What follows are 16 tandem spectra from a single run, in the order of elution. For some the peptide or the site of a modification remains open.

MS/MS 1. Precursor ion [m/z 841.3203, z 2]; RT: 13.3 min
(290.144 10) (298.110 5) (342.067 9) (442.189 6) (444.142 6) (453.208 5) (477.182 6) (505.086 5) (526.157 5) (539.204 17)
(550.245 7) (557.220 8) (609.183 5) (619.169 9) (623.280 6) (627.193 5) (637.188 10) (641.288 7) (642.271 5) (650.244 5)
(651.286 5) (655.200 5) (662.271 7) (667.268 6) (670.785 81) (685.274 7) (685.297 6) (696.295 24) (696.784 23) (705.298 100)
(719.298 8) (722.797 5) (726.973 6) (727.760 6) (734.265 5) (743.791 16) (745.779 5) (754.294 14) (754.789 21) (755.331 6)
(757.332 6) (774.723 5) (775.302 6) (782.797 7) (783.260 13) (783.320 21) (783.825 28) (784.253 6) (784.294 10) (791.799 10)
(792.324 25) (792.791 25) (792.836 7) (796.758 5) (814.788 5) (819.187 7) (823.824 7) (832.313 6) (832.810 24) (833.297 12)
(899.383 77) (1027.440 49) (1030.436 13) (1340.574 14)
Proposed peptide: SSS[+79.9663]PSEQGSNSTYDR (prob. 95%)
Molecular formula: C62H97N20O33P
Explained intensity: 59%
Cleavages seen: 9 of 14
Explained peaks: 290.14: y2, 342.07: b3, 442.19: internal PSEQ, 453.21: y3, 526.16: b5, 557.22: b6-H3PO4, 623.28: y5-H2O, 637.19: b6-H2O, 641.29: y5, 655.20: b6, 662.27: y12-NH3++, 670.79: y12++, 685.27: b7-H3PO4, 705.30: y13-H3PO4++, 745.78: y13-NH3++, 754.29: y13++, 754.79: y13++ 13C, 755.33: y6, 783.26: b7, 792.32: parent-H3PO4++, 832.31: parent-H2O++, 832.81: parent-NH3++, 899.38: y8, 1027.44: y9, 1340.57: y12

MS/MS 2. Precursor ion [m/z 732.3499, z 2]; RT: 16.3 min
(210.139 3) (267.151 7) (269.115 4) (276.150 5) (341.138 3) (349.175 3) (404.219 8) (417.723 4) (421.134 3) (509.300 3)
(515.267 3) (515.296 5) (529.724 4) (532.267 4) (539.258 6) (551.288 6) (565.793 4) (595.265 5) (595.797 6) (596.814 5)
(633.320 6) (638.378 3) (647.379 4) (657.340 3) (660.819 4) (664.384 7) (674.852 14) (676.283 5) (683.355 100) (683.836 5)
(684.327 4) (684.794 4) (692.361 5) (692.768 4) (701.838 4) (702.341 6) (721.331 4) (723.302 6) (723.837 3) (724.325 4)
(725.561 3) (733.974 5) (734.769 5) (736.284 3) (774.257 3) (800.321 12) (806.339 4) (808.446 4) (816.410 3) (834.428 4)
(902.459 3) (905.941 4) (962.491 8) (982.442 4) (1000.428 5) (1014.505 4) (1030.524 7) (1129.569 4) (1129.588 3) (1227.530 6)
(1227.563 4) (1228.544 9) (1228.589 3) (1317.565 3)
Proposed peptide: HVVQSIS[+79.9663]TQQEK (prob. 95%)
Molecular formula: C58H99N18O24P
Explained intensity: 50%
Cleavages seen: 9 of 11
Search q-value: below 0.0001
Explained peaks: 276.15: y2, 404.22: y3, 417.72: b8-H3PO4++, 532.27: y4, 551.29: b5, 633.32: y5, 664.38: b6, 683.36: parent-H3PO4++, 702.34: y6-H3PO4, 723.84: parent-NH3++, 800.32: y6, 902.46: y8-H3PO4, 962.49: b9-H3PO4, 982.44: y8-H2O, 1000.43: y8, 1030.52: y9-H3PO4, 1129.59: y10-H3PO4, 1227.56: y10, 1317.57: b11

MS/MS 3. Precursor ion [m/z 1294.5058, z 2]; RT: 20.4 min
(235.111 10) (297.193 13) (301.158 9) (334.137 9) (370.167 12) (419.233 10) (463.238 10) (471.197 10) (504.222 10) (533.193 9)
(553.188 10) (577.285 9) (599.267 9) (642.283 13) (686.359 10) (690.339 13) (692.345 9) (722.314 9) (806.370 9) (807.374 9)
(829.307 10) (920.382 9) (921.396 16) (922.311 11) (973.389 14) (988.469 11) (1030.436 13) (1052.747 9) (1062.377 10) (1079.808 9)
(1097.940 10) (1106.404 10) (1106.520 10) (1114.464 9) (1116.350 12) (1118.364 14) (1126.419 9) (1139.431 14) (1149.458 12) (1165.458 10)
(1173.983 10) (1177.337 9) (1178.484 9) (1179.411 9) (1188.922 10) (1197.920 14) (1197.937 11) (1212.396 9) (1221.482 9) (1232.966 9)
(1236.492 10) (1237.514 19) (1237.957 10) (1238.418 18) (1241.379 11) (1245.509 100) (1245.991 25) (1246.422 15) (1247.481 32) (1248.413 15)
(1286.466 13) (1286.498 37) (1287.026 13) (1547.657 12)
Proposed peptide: FDALKDDDS[+79.9663]GDHDQNEENSTQK (prob. 30%); or FDALKDDDSGDHDQNEENS[+79.9663]TQK (prob. 20%); or FDALKDDDSGDHDQNEENST[+79.9663]QK (prob. 10%)
Same sequence; the site is what is uncertain.
Explained peaks (first sequence): 235.11: a2, 334.14: b3, 577.29: y5, 690.34: b6, 920.38: b8, 1062.38: y18-H2O++, 1114.46: y20-H3PO4++, 1126.42: b10-H2O, 1245.51: parent-H3PO4++

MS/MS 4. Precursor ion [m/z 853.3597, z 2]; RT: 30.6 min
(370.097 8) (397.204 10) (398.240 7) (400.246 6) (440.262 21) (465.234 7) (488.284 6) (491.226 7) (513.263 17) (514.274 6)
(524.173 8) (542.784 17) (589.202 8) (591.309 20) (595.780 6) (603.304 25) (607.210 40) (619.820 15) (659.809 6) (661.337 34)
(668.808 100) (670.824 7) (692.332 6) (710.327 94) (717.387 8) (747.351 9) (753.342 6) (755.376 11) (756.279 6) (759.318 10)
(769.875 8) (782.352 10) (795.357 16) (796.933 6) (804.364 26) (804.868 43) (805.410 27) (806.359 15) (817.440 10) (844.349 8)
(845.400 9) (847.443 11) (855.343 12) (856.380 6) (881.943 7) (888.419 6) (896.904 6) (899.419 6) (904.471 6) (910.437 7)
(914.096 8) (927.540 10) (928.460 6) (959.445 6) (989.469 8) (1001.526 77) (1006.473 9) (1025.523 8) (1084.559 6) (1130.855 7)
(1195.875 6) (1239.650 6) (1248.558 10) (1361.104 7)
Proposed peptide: STT[+79.9663]PGT[+79.9663]PSTIETTPR (prob. 95%)
Molecular formula: C64H110N18O32P2
Explained intensity: 53%
Cleavages seen: 7 of 14
Explained peaks: 370.10: b3, 524.17: b5, 542.78: y10-H3PO4++, 603.30: y5, 607.21: b6-H3PO4, 619.82: y12-H3PO4++, 659.81: y12-H2O++, 668.81: y12++, 710.33: y13-H3PO4++, 759.32: y13++, 804.36: parent-H3PO4++, 804.87: parent-H3PO4++ 13C, 817.44: y7, 844.35: parent-H2O++, 904.47: y8, 1001.53: y9, 1084.56: y10-H3PO4

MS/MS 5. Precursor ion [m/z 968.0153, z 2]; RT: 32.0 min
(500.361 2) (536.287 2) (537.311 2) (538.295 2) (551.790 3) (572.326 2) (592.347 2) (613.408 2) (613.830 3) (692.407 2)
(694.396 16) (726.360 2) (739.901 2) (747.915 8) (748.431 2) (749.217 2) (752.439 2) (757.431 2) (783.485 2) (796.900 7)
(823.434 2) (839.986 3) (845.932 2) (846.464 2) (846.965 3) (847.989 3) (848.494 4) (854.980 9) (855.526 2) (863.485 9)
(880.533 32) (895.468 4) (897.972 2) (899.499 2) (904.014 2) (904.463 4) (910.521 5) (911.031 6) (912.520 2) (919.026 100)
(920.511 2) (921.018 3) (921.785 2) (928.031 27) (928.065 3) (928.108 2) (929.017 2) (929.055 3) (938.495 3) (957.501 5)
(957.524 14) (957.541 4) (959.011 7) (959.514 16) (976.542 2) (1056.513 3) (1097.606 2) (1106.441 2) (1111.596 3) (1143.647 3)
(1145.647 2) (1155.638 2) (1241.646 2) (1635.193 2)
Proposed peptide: AAPAQVRPPS[+79.9663]PGNIRPVK (prob. 90%)
Molecular formula: C82H140N27O25P
Explained intensity: 59%
Cleavages seen: 5 of 17
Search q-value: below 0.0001
Explained peaks: 538.30: b6, 572.33: y11-H3PO4++, 694.40: b7, 739.90: y13-H2O++, 747.92: b15-H3PO4++, 783.49: y7, 796.90: b15++, 847.99: y16-H3PO4++, 848.49: y16-H3PO4++ 13C, 880.53: y8, 919.03: parent-H3PO4++, 957.52: b10-H3PO4, 959.01: parent-H2O++, 959.51: parent-NH3++, 1111.60: b12-H3PO4, 1143.65: y11-H3PO4, 1241.65: y11

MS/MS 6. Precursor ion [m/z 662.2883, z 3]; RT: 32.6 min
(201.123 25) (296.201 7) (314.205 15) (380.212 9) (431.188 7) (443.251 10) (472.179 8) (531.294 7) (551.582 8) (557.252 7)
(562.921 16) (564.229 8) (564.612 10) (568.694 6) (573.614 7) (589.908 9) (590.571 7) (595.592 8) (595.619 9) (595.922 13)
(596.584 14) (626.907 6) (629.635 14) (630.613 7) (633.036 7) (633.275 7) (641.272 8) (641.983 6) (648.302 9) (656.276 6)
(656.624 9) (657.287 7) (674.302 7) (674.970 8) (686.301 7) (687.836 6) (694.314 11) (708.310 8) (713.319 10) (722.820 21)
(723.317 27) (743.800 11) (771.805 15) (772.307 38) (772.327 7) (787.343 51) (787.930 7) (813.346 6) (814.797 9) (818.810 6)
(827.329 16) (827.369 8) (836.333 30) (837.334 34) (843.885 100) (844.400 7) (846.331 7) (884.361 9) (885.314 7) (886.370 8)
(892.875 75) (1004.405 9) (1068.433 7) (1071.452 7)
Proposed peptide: SLLEGQEDHYNNLS[+79.9663]ASK (prob. 60%); or SLLEGQEDHYNNLSAS[+79.9663]K (prob. 30%)
Same sequence; the site is what is uncertain.
Explained peaks (first sequence): 201.12: b2, 314.21: b3, 443.25: b4, 472.18: y4, 629.64: parent-H3PO4+++, 694.31: y12-H3PO4++, 722.82: y13-H3PO4++, 723.32: y13-H3PO4++ 13C, 771.81: y13++, 787.34: y14-H3PO4++, 813.35: y7, 827.33: y14-H2O++, 827.37: b15-H3PO4++, 836.33: y14++, 843.89: y15-H3PO4++, 884.36: y15-NH3++, 892.88: y15++

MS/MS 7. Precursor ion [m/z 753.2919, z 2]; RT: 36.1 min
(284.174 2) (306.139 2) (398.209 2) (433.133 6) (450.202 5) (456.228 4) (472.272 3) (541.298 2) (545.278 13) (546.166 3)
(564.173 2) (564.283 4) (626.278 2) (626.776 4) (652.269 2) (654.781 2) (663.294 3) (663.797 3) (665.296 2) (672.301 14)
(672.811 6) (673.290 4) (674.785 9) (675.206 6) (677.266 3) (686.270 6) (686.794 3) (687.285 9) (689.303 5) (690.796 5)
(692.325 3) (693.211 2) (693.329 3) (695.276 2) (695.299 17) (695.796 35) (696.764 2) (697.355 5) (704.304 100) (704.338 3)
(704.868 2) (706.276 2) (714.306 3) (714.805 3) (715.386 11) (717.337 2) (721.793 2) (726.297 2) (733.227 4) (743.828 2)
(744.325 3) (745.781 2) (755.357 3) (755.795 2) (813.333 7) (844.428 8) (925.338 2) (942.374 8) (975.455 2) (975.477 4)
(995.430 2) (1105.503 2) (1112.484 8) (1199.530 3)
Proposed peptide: S[+79.9663]SM[+15.9949]EMEGIFNHK (prob. 55%); or SS[+79.9663]M[+15.9949]EMEGIFNHK (prob. 40%)
Same sequence; the site is what is uncertain.
Explained peaks (first sequence): 284.17: y2, 398.21: y3, 433.13: b4-H3PO4, 545.28: y4, 564.17: b5-H3PO4, 626.28: y10++, 693.21: b6-H3PO4, 704.30: parent-H3PO4++, 715.39: y6, 844.43: y7, 975.48: y8

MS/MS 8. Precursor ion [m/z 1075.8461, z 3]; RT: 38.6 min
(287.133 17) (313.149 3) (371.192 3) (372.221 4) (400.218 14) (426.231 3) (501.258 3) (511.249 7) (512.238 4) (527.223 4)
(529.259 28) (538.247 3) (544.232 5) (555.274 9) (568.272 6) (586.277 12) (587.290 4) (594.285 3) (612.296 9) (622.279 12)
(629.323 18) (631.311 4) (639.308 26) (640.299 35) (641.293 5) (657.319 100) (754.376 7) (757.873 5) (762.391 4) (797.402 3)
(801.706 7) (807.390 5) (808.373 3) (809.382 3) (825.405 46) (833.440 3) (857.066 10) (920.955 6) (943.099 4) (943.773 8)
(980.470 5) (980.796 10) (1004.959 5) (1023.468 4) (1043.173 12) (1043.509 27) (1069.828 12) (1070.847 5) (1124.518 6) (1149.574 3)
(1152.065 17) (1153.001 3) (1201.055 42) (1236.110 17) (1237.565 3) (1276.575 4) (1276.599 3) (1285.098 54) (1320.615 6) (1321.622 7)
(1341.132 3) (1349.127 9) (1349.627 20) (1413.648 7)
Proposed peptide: TGQLEGAPAPGPAAS[+79.9663]PQTLDHSGATATGGASELK (prob. 90%)
Molecular formula: C132H214N39O53P
Explained intensity: 81%
Cleavages seen: 12 of 33
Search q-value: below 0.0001
Explained peaks: 287.13: b3, 371.19: internal QLE, 372.22: a4, 400.22: b4, 511.25: b5-H2O, 512.24: b5-NH3, 529.26: b5, 555.27: internal PQTLD, 568.27: b6-H2O, 586.28: b6, 629.32: a7, 639.31: b7-H2O, 640.30: b7-NH3, 657.32: b7, 754.38: b8, 757.87: y16++, 762.39: y8, 807.39: b9-H2O, 808.37: b9-NH3, 825.41: b9, 833.44: y9, 920.96: y19++, 1043.17: parent-H3PO4+++, 1043.51: parent-H3PO4+++ 13C, 1069.83: parent-H2O+++, 1149.57: y13, 1152.07: y25-H3PO4++, 1201.06: y25++, 1236.11: y27-H3PO4++, 1276.58: y27-NH3++, 1285.10: y27++, 1320.62: y28++, 1349.13: y29++, 1349.63: y29++ 13C, 1413.65: y30++

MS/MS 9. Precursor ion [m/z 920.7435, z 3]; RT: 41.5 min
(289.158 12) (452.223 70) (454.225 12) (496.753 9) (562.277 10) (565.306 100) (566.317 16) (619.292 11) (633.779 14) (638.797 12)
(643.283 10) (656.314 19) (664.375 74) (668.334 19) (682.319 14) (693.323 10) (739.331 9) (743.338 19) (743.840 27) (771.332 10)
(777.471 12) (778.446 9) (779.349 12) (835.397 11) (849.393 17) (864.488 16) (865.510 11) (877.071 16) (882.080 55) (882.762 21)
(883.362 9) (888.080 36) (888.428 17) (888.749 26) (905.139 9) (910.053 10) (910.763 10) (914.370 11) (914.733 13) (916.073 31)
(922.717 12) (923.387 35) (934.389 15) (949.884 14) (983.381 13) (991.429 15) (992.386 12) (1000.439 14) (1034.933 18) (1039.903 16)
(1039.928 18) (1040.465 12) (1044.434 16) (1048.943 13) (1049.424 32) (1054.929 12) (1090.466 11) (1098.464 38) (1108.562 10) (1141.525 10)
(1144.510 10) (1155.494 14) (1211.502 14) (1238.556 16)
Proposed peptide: ERPTPSLNNNC[+57.0215]TTS[+79.9663]EDSLVLYNR (prob. 85%); or ERPTPSLNNNC[+57.0215]TT[+79.9663]SEDSLVLYNR (prob. 10%); or ERPTPSLNNNC[+57.0215]T[+79.9663]TSEDSLVLYNR (prob. 5%)
Same sequence; the site is what is uncertain.
Molecular formula: C110H179N34O45PS
Explained intensity: 43%
Cleavages seen: 12 of 22
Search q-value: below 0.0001
Explained peaks (first sequence): 289.16: y2, 452.22: y3, 562.28: b10++, 565.31: y4, 633.78: b11-NH3++, 664.38: y5, 668.33: b6, 739.33: y12++, 743.34: b13++, 743.84: b13++ 13C, 864.49: y7, 888.08: parent-H3PO4+++, 914.73: parent-H2O+++, 983.38: b17-H2O++, 992.39: b17++, 1039.93: b18-H2O++, 1090.47: y18++, 1098.46: b19++, 1108.56: y9

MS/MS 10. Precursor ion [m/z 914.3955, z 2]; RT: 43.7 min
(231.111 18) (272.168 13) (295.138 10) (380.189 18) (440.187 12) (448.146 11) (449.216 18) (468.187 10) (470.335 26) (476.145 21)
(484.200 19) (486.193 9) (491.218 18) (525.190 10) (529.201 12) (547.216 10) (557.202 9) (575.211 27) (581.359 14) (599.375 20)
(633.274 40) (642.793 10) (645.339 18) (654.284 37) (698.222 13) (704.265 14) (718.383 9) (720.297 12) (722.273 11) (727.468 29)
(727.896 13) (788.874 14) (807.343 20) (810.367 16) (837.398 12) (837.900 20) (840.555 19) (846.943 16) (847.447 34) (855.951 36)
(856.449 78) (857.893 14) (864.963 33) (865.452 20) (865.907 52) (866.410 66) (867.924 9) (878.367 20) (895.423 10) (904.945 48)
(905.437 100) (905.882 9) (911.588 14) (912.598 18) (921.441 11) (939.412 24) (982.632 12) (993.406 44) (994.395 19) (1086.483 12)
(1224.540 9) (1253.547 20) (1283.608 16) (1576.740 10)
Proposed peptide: EADC[+57.0215]VFIDASSPPS[+79.9663]PR (prob. 90%)
Molecular formula: C74H115N20O30PS
Explained intensity: 21%
Cleavages seen: 9 of 15
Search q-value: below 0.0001
Explained peaks: 272.17: y2, 448.15: a4, 476.15: b4, 547.22: a5, 557.20: b5-H2O, 575.21: b5, 633.27: y5, 704.27: b6-H2O, 720.30: y6, 722.27: b6, 807.34: y7, 878.37: y8, 895.42: y9-H3PO4, 905.88: parent-NH3++, 993.41: y9, 1253.55: y11

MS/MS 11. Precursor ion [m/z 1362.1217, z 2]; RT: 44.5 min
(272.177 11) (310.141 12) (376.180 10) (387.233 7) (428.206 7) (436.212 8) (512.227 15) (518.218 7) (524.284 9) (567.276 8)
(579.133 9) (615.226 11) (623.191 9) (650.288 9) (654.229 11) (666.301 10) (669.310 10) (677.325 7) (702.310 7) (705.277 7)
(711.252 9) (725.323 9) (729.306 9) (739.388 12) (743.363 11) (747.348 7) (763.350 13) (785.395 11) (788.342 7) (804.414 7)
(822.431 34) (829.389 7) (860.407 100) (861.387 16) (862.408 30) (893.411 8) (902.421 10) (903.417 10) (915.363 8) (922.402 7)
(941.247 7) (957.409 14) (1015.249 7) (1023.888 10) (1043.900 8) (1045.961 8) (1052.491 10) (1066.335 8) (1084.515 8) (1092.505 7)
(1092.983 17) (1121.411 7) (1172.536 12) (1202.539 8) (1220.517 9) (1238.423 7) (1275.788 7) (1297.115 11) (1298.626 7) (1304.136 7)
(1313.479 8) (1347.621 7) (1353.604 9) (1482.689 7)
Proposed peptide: ATLGPTPTT[+79.9663]PPQPPDPSQPPPGPMQH (prob. 80%)
Explained peaks: 512.23: y4, 666.30: y6, 739.39: b8, 763.35: y7, 822.43: b9-H3PO4, 860.41: y8, 893.41: y17-H2O++, 902.42: y17++, 1172.54: y11, 1353.60: parent-NH3++

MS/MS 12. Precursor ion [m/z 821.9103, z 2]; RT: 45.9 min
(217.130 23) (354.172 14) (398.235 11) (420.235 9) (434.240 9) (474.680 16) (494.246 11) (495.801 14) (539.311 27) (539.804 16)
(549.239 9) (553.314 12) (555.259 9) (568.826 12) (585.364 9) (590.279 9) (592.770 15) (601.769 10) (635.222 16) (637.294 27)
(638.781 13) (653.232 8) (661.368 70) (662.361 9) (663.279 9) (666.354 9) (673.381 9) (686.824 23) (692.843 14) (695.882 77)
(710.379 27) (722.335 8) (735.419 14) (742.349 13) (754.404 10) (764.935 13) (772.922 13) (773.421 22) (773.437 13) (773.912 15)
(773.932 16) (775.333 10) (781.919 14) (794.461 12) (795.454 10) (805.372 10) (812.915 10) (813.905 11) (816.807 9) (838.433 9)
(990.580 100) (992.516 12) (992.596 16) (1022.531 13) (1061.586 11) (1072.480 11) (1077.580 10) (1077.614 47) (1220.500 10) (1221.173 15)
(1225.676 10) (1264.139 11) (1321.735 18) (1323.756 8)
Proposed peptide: GPS[+79.9663]PFSPVQLHQLR (prob. 90%)
Molecular formula: C71H112N21O22P
Explained intensity: 42%
Cleavages seen: 5 of 13
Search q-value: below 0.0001
Explained peaks: 539.31: y9++, 553.31: y4, 555.26: b6-H3PO4, 635.22: b6-H2O, 653.23: b6, 661.37: y11++, 695.88: y12-H3PO4++, 772.92: parent-H3PO4++, 773.42: parent-H3PO4++ 13C, 794.46: y6, 990.58: y8, 992.52: b10-H3PO4, 1072.48: b10-H2O, 1077.61: y9, 1321.74: y11

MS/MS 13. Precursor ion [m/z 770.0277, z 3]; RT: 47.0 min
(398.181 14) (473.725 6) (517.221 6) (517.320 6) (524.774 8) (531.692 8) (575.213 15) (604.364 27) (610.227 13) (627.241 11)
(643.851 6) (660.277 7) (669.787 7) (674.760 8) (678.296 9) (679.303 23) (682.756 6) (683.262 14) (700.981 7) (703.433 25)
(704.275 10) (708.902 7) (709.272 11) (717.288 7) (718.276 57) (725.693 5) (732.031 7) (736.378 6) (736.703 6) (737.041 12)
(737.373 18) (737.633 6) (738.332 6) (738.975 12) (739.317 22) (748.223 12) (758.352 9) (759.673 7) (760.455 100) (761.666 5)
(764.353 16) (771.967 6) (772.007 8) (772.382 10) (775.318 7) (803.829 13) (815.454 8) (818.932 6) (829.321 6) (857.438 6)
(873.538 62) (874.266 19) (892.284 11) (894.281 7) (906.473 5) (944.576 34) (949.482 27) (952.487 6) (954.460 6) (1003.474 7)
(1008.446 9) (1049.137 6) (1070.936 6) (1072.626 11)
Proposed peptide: AHDS[+79.9663]AGEGSLGSSQALGVSSGLLK (prob. 85%)
Molecular formula: C92H155N28O39P
Explained intensity: 52%
Cleavages seen: 10 of 23
Explained peaks: 531.69: b11++, 575.21: b12++, 604.36: y6, 643.85: y14-NH3++, 682.76: b14++, 703.43: y7, 708.90: y15++, 709.27: b15-H2O++, 718.28: b15++, 737.37: parent-H3PO4+++, 748.22: b7, 760.46: y8, 764.35: parent-NH3+++, 873.54: y9, 874.27: b9-H2O, 892.28: b9, 944.58: y10, 1072.63: y11

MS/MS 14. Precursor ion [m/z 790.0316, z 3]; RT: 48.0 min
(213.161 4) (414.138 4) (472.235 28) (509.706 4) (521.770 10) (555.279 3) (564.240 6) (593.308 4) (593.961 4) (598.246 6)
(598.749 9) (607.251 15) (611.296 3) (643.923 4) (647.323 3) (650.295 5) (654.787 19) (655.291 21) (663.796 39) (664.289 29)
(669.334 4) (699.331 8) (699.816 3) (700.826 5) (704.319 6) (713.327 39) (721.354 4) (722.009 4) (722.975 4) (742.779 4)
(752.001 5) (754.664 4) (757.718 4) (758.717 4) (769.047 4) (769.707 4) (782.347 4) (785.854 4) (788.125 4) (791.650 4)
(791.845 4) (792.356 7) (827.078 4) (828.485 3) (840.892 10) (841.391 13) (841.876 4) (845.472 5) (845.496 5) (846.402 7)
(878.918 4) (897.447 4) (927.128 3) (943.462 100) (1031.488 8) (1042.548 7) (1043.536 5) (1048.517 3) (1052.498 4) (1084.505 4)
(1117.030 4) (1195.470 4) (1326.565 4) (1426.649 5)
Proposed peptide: MESM[+15.9949]NRPYTSLVPPLS[+79.9663]PQPK (prob. 35%); or M[+15.9949]ESMNRPYTSLVPPLS[+79.9663]PQPK (prob. 25%)
Same sequence; the site is what is uncertain.
Explained peaks (first sequence): 213.16: internal LV, 472.24: y8++, 521.77: y9++, 598.25: b10-H2O++, 607.25: b10++, 654.79: b11-H2O++, 655.29: b11-H2O++ 13C, 663.80: b11++, 704.32: b12-H2O++, 713.33: b12++, 845.50: y8-H3PO4, 846.40: y7, 943.46: y8, 1326.57: b11

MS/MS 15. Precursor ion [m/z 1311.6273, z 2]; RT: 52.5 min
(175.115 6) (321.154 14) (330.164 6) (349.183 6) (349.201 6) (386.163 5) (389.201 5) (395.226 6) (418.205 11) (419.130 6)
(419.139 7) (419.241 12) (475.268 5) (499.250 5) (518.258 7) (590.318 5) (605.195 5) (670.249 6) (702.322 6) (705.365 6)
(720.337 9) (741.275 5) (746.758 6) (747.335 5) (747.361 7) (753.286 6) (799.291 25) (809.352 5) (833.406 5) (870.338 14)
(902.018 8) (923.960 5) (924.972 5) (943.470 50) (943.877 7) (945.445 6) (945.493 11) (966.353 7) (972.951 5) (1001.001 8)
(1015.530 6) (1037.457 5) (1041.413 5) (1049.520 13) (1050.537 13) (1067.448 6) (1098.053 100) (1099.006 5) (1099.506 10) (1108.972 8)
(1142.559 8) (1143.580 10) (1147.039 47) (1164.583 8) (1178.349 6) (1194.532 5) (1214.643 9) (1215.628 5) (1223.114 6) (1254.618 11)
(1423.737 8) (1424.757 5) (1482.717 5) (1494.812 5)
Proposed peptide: SLEPPPGS[+79.9663]PGEAPLAGAAPSLQDEVR (prob. 90%)
Molecular formula: C110H177N30O42P
Explained intensity: 45%
Cleavages seen: 8 of 25
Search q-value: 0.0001
Explained peaks: 175.12: y1, 330.16: b3, 349.18: internal PPPG, 419.13: internal PPGS[+79.9663], 518.26: y4, 605.20: internal PGS[+79.9663]PGE, 747.36: b8-H3PO4, 923.96: y19-H3PO4++, 943.47: y8, 972.95: y19++, 1001.00: y21-H3PO4++, 1049.52: y22-H3PO4++, 1098.05: y23-H3PO4++, 1142.56: y11, 1147.04: y23++, 1423.74: y14, 1494.81: y15

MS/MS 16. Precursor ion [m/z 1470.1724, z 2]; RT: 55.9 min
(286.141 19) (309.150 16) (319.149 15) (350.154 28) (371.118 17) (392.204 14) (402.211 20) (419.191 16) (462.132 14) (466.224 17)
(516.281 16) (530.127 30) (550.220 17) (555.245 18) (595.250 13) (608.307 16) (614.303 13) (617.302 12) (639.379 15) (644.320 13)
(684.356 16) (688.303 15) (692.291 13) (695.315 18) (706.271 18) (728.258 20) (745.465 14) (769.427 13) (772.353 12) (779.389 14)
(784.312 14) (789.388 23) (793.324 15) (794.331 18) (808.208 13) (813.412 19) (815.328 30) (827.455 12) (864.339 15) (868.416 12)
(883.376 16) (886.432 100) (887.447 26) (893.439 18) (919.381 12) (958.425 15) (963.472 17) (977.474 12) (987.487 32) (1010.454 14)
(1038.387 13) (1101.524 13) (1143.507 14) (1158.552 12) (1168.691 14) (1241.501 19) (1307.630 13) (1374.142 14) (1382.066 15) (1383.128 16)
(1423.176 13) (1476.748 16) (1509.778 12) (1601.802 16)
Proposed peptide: NM[+15.9949]TS[+79.9663]PIADFPAPPPYSAVTPPPDAFSR (prob. 50%); or NM[+15.9949]T[+79.9663]SPIADFPAPPPYSAVTPPPDAFSR (prob. 5%)
Same sequence; the site is what is uncertain.
Explained peaks (first sequence): 419.19: internal PYSA, 530.13: b4, 772.35: y7-NH3, 789.39: y7, 868.42: y8-H2O, 886.43: y8, 987.49: y9, 1143.51: b11-H3PO4, 1241.50: b11, 1601.80: y15

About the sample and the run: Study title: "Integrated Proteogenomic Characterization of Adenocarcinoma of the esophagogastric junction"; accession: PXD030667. The origin of the sample is Homo sapiens. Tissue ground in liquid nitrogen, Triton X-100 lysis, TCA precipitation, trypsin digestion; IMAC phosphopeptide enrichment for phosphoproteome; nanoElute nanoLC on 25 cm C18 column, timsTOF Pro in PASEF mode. Enzyme: trypsin.